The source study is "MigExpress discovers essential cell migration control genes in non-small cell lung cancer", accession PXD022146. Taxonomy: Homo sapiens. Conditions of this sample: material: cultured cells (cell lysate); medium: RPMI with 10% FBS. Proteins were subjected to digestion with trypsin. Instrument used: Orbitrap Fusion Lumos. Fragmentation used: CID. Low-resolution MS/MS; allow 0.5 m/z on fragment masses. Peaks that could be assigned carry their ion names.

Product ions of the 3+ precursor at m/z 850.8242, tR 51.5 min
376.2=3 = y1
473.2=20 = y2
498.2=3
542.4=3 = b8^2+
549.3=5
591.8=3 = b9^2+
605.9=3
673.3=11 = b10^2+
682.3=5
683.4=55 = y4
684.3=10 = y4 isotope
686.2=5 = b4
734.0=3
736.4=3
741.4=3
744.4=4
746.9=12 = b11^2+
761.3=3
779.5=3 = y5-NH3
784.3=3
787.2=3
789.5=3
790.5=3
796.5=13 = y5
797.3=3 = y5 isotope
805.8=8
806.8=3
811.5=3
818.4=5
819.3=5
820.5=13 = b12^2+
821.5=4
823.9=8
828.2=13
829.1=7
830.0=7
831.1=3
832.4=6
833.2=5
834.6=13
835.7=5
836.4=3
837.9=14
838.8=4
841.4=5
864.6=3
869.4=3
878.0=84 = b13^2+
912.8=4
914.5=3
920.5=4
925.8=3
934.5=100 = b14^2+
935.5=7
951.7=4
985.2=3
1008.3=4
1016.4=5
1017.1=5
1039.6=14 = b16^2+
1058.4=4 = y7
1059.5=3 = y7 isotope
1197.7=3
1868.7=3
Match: [TMT6plex]-RGQDLLGNVYFFDIPLPK[TMT6plex], 99%
Modifications: a TMT 6/10/11-plex tag on the N-terminus and a TMT 6/10/11-plex tag on K18 | Error: +3.8 ppm | Explained intensity: 62% | Bond coverage: 10 of 17 | Organism: Homo sapiens | Precursor neutral mass: 2549.451 Da | Stretches of unproven order: R1-D4, L5-N8, P15-L16